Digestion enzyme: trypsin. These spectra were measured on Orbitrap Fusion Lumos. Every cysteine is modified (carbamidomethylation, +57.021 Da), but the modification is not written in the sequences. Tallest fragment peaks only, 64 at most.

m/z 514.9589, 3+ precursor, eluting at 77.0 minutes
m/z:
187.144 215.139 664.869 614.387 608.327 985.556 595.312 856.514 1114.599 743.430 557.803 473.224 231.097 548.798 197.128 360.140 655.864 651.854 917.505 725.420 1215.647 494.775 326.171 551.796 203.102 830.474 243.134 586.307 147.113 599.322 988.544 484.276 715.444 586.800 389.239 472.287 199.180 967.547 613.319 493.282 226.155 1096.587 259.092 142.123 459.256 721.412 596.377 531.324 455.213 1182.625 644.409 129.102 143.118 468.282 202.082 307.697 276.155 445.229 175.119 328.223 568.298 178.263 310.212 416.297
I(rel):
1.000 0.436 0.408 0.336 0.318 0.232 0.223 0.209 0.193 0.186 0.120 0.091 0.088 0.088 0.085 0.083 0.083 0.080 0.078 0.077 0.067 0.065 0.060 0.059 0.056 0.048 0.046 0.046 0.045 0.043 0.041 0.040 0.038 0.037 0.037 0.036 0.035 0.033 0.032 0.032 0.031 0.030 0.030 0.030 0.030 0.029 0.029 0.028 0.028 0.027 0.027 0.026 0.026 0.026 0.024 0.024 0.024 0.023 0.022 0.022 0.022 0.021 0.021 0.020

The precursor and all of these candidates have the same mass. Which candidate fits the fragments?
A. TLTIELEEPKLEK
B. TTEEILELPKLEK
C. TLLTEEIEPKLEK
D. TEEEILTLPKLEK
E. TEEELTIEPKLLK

Result: C, TLLTEEIEPKLEK.

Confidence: 0.99
Assigned peaks:
ion	m/z
y1+	147.113
y2+	276.155
y3+	389.239
y5+	614.387
y5++	307.697
y6+	743.430
y7+	856.514
y8+	985.556
y8++	493.282
y9+	1114.599
y9++	557.803
y10+	1215.647
y10++	608.327
y11++	664.869
y12++	721.412
b2+	215.139
b3+	328.223
y1-H2O+	129.102
y5-H2O+	596.377
y6-H2O+	725.420
y8-H2O+	967.547
y8-H2O++	484.276
y9-H2O+	1096.587
y9-H2O++	548.798
y10-H2O++	599.322
y11-H2O++	655.864
b2-H2O+	197.128
b3-H2O+	310.212
a2+	187.144
TE-CO internal	203.102
PK internal	226.155
TE internal	231.097
EI internal	243.134
EE internal	259.092
TEE internal	360.140
IEPK internal	468.282
LTEE internal	473.224